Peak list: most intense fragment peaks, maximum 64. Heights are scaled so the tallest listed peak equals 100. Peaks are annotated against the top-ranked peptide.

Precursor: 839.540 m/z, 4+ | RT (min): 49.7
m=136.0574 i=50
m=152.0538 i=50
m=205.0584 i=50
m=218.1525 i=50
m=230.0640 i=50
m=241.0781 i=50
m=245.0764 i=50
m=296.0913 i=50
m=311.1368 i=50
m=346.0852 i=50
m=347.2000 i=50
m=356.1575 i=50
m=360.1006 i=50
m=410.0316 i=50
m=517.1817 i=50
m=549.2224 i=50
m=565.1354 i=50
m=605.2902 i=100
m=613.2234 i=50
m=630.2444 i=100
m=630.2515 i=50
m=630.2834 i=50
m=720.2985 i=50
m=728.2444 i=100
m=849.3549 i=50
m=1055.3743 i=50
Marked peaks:
| m/z | ion |
|---|---|
| 218.1525 | y2 |
| 347.2000 | y3 |
| 517.1817 | b5-H3PO4 |
| 605.2902 | y5 |
| 630.2515 | b6-H3PO4 |
| 720.2985 | y6 |
| 728.2444 | b6 |
| 849.3549 | y7 |
| 1055.3743 | b9 |
Leading candidate: M(ox)GT(ph)NDLPETTDDEEGDDDDDDDEDEEEAK
How sure: uncertain
Competing matches: nothing close
Precursor neutral mass: 3354.131 Da

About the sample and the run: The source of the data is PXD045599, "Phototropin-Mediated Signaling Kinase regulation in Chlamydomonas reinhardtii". Sample organism: Chlamydomonas reinhardtii. The digest was prepared with trypsin. Tandem mass spectra were obtained on TripleTOF 5600.